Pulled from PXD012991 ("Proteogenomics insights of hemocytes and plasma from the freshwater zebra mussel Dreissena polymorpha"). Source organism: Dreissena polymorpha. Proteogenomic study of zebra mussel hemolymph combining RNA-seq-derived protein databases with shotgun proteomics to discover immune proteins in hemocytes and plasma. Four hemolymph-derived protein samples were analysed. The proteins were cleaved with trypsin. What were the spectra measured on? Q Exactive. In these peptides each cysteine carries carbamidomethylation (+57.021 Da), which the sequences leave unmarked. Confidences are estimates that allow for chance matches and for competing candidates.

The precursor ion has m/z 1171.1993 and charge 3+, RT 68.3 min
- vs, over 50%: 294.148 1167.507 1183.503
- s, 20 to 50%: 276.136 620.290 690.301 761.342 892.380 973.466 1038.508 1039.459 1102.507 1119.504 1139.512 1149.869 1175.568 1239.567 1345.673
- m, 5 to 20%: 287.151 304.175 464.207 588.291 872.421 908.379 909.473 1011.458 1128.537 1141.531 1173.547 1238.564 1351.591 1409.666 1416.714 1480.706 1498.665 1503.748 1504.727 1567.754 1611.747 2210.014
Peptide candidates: unidentified
Measured neutral mass: 3510.576 Da